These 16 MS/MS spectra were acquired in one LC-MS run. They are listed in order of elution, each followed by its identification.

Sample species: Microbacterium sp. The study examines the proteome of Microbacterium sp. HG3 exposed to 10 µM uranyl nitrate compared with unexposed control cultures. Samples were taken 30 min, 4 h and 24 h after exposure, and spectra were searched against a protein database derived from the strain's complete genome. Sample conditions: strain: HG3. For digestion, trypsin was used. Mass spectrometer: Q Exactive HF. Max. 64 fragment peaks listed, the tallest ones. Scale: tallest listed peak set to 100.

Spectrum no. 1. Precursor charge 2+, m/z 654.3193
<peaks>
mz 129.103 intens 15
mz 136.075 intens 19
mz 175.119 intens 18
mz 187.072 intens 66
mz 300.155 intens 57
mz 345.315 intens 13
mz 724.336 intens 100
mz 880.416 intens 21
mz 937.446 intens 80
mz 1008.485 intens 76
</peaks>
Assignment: DALAGGVGGTYGGGR
P(correct): 0.90
Could also be: none
Modifications: none
Error: -1.9 ppm
Observed mass: 1306.624 Da
Residues whose order the peaks leave open: D1-A2, G5-V7, G8-G14
Marked peaks:
175.119: y1 +R
724.336: y8
937.446: y11 +GGV
1008.485: y12 +A
187.072: b2 +DA
300.155: b3 +L
136.075: immonium Y

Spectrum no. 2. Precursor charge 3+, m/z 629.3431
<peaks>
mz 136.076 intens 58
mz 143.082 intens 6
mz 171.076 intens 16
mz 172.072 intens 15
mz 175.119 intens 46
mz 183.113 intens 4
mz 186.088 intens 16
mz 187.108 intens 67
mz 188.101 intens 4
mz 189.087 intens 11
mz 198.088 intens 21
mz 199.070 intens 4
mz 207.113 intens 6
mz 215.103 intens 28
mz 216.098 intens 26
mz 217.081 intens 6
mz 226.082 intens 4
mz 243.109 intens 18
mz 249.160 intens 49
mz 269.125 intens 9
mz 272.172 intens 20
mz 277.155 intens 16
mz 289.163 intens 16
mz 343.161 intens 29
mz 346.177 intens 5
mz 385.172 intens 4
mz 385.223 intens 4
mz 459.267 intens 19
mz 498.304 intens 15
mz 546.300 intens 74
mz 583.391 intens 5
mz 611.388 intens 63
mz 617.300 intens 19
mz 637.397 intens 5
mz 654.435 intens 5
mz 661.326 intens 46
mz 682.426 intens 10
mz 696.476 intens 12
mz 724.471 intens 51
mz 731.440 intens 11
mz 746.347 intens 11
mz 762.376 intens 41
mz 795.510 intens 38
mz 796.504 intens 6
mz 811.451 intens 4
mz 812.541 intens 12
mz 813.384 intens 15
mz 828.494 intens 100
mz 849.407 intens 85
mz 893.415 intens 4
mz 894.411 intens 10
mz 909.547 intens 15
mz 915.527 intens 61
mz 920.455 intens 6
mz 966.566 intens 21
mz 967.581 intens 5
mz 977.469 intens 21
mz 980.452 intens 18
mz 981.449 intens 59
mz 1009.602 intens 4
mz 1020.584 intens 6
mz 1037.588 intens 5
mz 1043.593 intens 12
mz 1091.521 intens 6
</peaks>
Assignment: IRDIIIANGASTDSGINR
P(correct): 0.99
Could also be: none
Modifications: none
Error: +3.0 ppm
Protein: Uridine phosphorylase (deoD, A0A4Y4B700)
Position in protein: 111-128
Observed mass: 1885.007 Da
Residues whose order the peaks leave open: I1-D3, G15-I16
Marked peaks:
175.119: y1 +R
289.163: y2 +N
459.267: y4 +GI
546.300: y5 +S
661.326: y6 +D
762.376: y7 +T
849.407: y8 +S
920.455: y9 +A
977.469: y10 +G
1091.521: y11 +N
385.223: b3 +IRD
498.304: b4 +I
611.388: b5 +I
724.471: b6 +I
795.510: b7 +A
909.547: b8 +N
966.566: b9 +G
1020.584: b10-NH3
583.391: a5
696.476: a6
171.076: int ST-H2O
172.072: int NG
186.088: int AN
189.087: int ST
198.088: int GAS-H2O
199.070: int TD-H2O
216.098: int GAS
217.081: int TD
243.109: int ANG

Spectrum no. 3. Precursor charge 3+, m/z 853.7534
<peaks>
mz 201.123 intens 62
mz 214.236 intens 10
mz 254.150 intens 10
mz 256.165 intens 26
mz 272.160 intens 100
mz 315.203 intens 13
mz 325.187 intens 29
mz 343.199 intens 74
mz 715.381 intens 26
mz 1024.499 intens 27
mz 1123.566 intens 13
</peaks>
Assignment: SIAAIAEGEPC(+57.02)VTHVGHDGAGHFVK
P(correct): 0.90
Could also be: none
Modifications: carbamidomethylation on C11
Error: +1.9 ppm
Protein: 6-phosphogluconate dehydrogenase, decarboxylating (gndA, A0AAJ5VDA5)
Position in protein: 161-185
Observed mass: 2558.238 Da
Residues whose order the peaks leave open: S1-I2, I5-H14, G16-D18, G19-K25
Marked peaks:
715.381: y7
1024.499: y10 +GHD
1123.566: y11 +V
201.123: b2 +SI
272.160: b3 +A
343.199: b4 +A
254.150: b3-H2O
325.187: b4-H2O
315.203: a4
256.165: int IAA

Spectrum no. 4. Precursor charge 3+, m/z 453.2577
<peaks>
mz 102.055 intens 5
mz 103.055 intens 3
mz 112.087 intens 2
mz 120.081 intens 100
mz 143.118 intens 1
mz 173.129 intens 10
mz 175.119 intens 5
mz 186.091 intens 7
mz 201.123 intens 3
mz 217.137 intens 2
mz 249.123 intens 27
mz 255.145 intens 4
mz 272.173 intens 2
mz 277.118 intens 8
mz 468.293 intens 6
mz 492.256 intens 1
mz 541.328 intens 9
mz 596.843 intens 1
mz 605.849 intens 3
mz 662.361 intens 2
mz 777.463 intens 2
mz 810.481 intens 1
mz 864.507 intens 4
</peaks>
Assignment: FESLSGLRPVPR
P(correct): 0.90
Could also be: none
Modifications: none
Error: -0.1 ppm
Observed mass: 1356.751 Da
Residues whose order the peaks leave open: S3-R8, P9-V10
Marked peaks:
175.119: y1 +R
272.173: y2 +P
468.293: y4 +PV
541.328: y10++
605.849: y11++ +E
277.118: b2 +FE
255.145: y2-NH3
864.507: y8-NH3
596.843: y11-H2O++
249.123: a2
173.129: int SL-CO
201.123: int SL
102.055: immonium E
112.087: immonium R-NH3
120.081: immonium F

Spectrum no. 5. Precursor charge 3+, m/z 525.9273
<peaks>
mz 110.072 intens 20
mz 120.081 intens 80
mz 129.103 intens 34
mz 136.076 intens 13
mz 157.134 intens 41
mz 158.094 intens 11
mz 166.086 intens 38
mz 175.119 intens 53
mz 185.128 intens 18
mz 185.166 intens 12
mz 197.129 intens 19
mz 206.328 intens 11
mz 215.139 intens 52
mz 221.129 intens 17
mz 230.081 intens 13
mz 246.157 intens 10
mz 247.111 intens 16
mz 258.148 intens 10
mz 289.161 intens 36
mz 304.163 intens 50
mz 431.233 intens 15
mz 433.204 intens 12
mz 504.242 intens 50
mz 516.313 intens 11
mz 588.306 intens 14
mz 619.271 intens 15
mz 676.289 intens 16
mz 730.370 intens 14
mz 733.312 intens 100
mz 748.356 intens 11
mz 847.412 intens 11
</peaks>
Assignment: AIVM(+15.99)IGEIGGDAEER
P(correct): 0.99
Could also be: none
Modifications: oxidation on M4
Error: -0.6 ppm
Observed mass: 1574.760 Da
Residues whose order the peaks leave open: A1-I2, V3-M4, I5-E7
Marked peaks:
175.119: y1 +R
304.163: y2 +E
433.204: y3 +E
504.242: y4 +A
619.271: y5 +D
676.289: y6 +G
733.312: y7 +G
185.128: b2 +AI
431.233: b4 +VM(+15.99)
730.370: b7 +IGE
158.094: y1-NH3
157.134: a2
247.111: int VM(+15.99)

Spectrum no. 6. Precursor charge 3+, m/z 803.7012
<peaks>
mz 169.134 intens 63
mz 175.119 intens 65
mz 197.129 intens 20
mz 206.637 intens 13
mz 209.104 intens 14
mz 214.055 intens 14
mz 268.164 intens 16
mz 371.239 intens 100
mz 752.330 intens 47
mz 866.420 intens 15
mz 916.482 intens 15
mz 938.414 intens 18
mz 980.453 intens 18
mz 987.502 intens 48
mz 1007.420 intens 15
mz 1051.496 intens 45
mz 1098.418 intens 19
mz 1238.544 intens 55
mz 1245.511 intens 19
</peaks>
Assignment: AHTQANEWC(+57.02)FIANSM(+15.99)NFPVR
P(correct): 0.90
Could also be: none
Modifications: carbamidomethylation on C9 and oxidation on M15
Error: +1.1 ppm
Protein: OsmC family protein (PWF71_09955, A0AAJ5SG67)
Position in protein: 136-155
Observed mass: 2408.082 Da
Residues whose order the peaks leave open: A1-H2, T3-E7, C9-F10, S14-F17, P18-V19
Marked peaks:
175.119: y1 +R
371.239: y3 +PV
866.420: y7
980.453: y8 +N
1051.496: y9 +A
209.104: b2 +AH
752.330: b7
938.414: b8 +W
1245.511: b10 +C(+57.02)F
987.502: y9-CH4SO
169.134: int PV-CO
197.129: int PV

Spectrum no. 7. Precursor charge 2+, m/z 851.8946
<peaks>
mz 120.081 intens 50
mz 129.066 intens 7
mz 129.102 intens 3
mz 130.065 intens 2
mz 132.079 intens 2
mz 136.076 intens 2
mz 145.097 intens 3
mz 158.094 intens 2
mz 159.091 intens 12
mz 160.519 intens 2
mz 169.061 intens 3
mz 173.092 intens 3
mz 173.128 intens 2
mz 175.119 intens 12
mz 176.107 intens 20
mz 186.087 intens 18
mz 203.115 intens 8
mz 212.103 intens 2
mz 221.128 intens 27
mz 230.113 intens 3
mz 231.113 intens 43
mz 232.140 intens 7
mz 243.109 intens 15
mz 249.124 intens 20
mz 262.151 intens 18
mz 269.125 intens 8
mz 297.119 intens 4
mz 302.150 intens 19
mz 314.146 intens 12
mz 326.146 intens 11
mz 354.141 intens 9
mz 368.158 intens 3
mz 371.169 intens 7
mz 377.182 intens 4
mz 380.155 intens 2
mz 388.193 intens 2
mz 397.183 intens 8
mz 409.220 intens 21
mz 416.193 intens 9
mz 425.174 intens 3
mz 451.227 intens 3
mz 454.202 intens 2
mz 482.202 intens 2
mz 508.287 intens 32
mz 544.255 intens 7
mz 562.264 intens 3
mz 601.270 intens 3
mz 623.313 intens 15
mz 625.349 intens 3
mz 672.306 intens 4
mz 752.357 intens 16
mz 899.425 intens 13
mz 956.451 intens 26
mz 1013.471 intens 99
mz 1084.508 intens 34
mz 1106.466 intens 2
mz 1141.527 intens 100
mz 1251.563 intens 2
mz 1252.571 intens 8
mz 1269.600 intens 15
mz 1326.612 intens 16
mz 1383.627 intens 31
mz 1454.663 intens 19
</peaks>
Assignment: FTAGGQGAGGFEDVFSR
P(correct): 0.99
Could also be: none
Modifications: none
Error: -0.0 ppm
Observed mass: 1701.775 Da
Residues whose order the peaks leave open: F1-T2
Marked peaks:
175.119: y1 +R
262.151: y2 +S
409.220: y3 +F
508.287: y4 +V
623.313: y5 +D
752.357: y6 +E
899.425: y7 +F
956.451: y8 +G
1013.471: y9 +G
1084.508: y10 +A
1141.527: y11 +G
1269.600: y12 +Q
1326.612: y13 +G
1383.627: y14 +G
1454.663: y15 +A
249.124: b2 +FT
377.182: b4 +AG
562.264: b6 +GQ
158.094: y1-NH3
1251.563: y12-H2O
1252.571: y12-NH3
231.113: b2-H2O
302.150: b3-H2O
416.193: b5-H2O
544.255: b6-H2O
601.270: b7-H2O
672.306: b8-H2O
221.128: a2
129.066: int AG
145.097: int TA-CO
173.092: int TA
186.087: int GQ
212.103: int TAG-H2O
230.113: int TAG
243.109: int GGQ
314.146: int AGGQ
120.081: immonium F

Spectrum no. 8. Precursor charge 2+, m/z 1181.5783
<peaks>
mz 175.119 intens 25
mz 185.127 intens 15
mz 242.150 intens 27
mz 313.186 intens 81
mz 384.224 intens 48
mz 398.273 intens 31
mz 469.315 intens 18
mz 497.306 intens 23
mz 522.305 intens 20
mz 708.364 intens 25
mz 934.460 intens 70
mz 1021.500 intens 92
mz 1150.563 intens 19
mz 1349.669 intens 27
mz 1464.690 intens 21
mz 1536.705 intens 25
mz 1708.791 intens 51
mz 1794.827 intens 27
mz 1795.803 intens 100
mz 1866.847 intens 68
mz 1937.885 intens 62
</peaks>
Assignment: ALAGLAASGDADSLQSPEGEALYR
P(correct): 0.90
Could also be: none
Modifications: none
Error: -1.2 ppm
Protein: Transcriptional repressor (NMQ05_17365, A0ACD4B642)
Position in protein: 47-70
Observed mass: 2361.142 Da
Residues whose order the peaks leave open: A1-L2, A3-G4, L5-A6, S8-A11, S13-Q15, P17-E18, G19-E20, A21-Y23
Marked peaks:
175.119: y1 +R
522.305: y4 +ALY
708.364: y6 +GE
934.460: y8 +PE
1021.500: y9 +S
1349.669: y12 +SLQ
1464.690: y13 +D
1794.827: y17
185.127: b2 +AL
313.186: b4 +AG
497.306: b6 +LA
469.315: a6
242.150: int LQ

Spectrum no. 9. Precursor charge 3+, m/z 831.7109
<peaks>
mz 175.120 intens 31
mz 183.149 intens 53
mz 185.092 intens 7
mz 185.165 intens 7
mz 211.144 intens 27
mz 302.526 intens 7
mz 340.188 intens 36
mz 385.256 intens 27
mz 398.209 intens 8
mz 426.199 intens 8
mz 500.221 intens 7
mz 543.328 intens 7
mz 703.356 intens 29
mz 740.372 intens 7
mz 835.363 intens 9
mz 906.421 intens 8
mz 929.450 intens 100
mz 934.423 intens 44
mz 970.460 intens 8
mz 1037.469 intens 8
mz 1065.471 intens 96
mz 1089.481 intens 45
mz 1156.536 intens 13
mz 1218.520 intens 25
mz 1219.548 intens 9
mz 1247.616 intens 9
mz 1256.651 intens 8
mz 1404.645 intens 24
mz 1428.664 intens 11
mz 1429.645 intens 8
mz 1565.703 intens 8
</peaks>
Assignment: DGTEREFVMPLEC(+57.02)PEC(+57.02)GTPLR
P(correct): 0.99
Could also be: none
Modifications: carbamidomethylation on C13 and carbamidomethylation on C16
Error: -1.0 ppm
Observed mass: 2492.111 Da
Residues whose order the peaks leave open: D1-F7, P10-L11, P14-E15, G17-T18, P19-L20
Marked peaks:
175.120: y1 +R
385.256: y3 +PL
543.328: y5 +GT
703.356: y6 +C(+57.02)
929.450: y8 +PE
1089.481: y9 +C(+57.02)
1218.520: y10 +E
1428.664: y12 +PL
835.363: b7
934.423: b8 +V
1065.471: b9 +M
1404.645: b12 +PLE
1037.469: y17-NH3++
183.149: int PL-CO
211.144: int PL
340.188: int PLE
500.221: int PLEC(+57.02)

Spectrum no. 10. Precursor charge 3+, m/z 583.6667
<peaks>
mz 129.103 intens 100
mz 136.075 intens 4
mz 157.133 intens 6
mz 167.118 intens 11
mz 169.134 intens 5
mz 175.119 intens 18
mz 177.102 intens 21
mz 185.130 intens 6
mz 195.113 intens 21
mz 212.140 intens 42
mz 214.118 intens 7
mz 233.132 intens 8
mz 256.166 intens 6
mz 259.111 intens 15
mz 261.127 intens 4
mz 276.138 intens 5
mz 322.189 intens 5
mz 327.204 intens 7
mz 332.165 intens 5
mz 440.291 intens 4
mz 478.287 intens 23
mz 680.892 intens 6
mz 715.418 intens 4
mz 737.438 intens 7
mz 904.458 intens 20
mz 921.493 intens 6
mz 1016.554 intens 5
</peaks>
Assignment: KM(+15.99)IAAALLGALSDRFR
P(correct): 0.90
Could also be: none
Modifications: oxidation on M2
Error: +0.9 ppm
Protein: Large ribosomal subunit protein uL4 (rplD, A0A4Y4B138)
Position in protein: 108-123
Observed mass: 1747.978 Da
Residues whose order the peaks leave open: K1-M2, A4-L7, G9-D13
Marked peaks:
175.119: y1 +R
322.189: y2 +F
478.287: y3 +R
921.493: y8
680.892: y13++
737.438: y14++ +I
276.138: b2 +KM(+15.99)
195.113: b3++ +I
715.418: b7
332.165: y5-NH3++
904.458: y8-NH3
1016.554: y9-H2O
212.140: b2-CH4SO
259.111: b2-NH3
214.118: int AAA
256.166: int IAA
327.204: int IAAA

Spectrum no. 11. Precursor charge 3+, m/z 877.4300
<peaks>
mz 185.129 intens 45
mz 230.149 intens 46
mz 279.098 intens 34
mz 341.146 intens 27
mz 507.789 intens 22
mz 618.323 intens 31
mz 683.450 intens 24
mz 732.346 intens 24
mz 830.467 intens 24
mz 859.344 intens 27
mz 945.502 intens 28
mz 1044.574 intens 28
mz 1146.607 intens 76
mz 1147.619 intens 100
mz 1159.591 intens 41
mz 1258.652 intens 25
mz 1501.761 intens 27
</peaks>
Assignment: ALTGTPQDVDMGWVDVDLVEGKER
P(correct): 0.90
Could also be: none
Modifications: none
Error: -0.5 ppm
Observed mass: 2629.268 Da
Residues whose order the peaks leave open: A1-L2, T3-M11, G12-W13, L18-V19, E20-R24
Marked peaks:
618.323: y5
830.467: y7 +LV
945.502: y8 +D
1044.574: y9 +V
1159.591: y10 +D
1258.652: y11 +V
1501.761: y13 +GW
185.129: b2 +AL
341.146: int PQD

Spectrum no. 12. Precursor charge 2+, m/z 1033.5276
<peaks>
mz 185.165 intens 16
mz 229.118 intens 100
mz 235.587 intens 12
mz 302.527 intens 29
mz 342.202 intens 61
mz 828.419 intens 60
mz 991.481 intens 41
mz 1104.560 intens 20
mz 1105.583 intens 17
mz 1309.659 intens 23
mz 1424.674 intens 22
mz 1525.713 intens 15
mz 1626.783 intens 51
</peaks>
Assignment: VELVTTDGFLYPNAELER
P(correct): 0.90
Could also be: none
Modifications: none
Error: +1.9 ppm
Observed mass: 2065.041 Da
Residues whose order the peaks leave open: V1-E2, V4-F9, P12-R18
Marked peaks:
828.419: y7
991.481: y8 +Y
1104.560: y9 +L
229.118: b2 +VE
342.202: b3 +L

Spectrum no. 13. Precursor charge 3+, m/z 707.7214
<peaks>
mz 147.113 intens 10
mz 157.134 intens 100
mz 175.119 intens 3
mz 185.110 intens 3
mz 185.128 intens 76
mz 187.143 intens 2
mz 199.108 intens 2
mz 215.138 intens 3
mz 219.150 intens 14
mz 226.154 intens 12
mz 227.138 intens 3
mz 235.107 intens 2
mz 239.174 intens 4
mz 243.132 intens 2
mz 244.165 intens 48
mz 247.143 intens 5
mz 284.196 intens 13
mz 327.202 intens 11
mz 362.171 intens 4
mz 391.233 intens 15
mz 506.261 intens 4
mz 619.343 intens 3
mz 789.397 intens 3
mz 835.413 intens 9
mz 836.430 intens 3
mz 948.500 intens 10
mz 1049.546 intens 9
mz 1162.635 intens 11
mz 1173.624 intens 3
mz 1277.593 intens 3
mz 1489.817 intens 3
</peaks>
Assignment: AIVFDSPTKLTLESLDFPK
P(correct): 0.99
Could also be: none
Modifications: none
Error: +0.9 ppm
Observed mass: 2120.142 Da
Residues whose order the peaks leave open: A1-I2, F4-K9, E13-S14
Marked peaks:
147.113: y1 +K
244.165: y2 +P
391.233: y3 +F
506.261: y4 +D
619.343: y5 +L
835.413: y7 +ES
948.500: y8 +L
1049.546: y9 +T
1162.635: y10 +L
185.128: b2 +AI
284.196: b3 +V
226.154: y2-H2O
227.138: y2-NH3
157.134: a2
187.143: int LT-CO
199.108: int PT
215.138: int LT
219.150: int VF-CO
243.132: int LE
247.143: int VF
327.202: int PTK
362.171: int VFD

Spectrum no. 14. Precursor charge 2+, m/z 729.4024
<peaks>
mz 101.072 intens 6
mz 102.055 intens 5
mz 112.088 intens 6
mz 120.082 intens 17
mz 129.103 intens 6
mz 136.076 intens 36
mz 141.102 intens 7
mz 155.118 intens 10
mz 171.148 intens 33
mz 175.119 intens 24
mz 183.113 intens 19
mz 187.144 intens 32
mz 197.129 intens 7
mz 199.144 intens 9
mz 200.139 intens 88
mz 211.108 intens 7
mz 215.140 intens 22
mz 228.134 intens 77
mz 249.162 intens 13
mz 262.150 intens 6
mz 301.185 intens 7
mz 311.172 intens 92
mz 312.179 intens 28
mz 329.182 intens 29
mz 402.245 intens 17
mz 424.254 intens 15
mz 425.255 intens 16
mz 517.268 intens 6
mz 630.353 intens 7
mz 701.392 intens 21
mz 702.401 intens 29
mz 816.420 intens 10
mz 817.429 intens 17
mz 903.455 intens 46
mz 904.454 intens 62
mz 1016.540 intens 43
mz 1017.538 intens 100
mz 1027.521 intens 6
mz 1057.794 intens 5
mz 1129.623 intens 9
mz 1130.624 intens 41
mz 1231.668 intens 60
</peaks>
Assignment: NLTIISDALDNIR
P(correct): 0.99
Could also be: none
Modifications: none
Error: +1.2 ppm
Observed mass: 1456.790 Da
Residues whose order the peaks leave open: N1-L2, N11-I12
Marked peaks:
175.119: y1 +R
402.245: y3 +NI
517.268: y4 +D
630.353: y5 +L
701.392: y6 +A
816.420: y7 +D
903.455: y8 +S
1016.540: y9 +I
1129.623: y10 +I
228.134: b2 +NL
329.182: b3 +T
211.108: b2-NH3
311.172: b3-H2O
424.254: b4-H2O
200.139: a2
301.185: a3
187.144: int LT-CO
197.129: int LT-H2O
215.140: int LT
112.088: immonium R-NH3

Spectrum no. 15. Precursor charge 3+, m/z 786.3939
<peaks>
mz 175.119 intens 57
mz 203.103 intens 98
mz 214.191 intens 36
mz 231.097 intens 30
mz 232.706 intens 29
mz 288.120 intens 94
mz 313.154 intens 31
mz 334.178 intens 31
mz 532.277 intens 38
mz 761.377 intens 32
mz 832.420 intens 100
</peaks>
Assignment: TEGIYAVVNFTATSAATQELDR
P(correct): 0.90
Could also be: none
Modifications: none
Error: +2.2 ppm
Observed mass: 2356.160 Da
Residues whose order the peaks leave open: T1-E2, I4-A15, T17-Q18, E19-D21
Marked peaks:
175.119: y1 +R
532.277: y4 +ELD
761.377: y6 +TQ
832.420: y7 +A
231.097: b2 +TE
288.120: b3 +G
203.103: a2
334.178: int GIY

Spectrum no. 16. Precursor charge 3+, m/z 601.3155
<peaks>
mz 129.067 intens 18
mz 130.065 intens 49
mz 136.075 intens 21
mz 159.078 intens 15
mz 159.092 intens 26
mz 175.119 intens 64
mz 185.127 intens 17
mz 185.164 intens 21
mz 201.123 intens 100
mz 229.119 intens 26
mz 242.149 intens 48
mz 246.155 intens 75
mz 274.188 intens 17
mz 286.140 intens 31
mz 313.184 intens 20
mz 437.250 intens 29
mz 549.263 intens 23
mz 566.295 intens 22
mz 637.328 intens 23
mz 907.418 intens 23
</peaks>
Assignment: DLGLALQAIEQTSTDAR
P(correct): 0.90
Could also be: none
Modifications: none
Error: +1.6 ppm
Observed mass: 1800.925 Da
Residues whose order the peaks leave open: D1-L2, L4-I9, E10-T12, S13-D15
Marked peaks:
175.119: y1 +R
246.155: y2 +A
549.263: y5 +STD
907.418: y8 +EQT
229.119: b2 +DL
286.140: b3 +G
201.123: a2
185.127: int LA
242.149: int LQ
313.184: int ALQ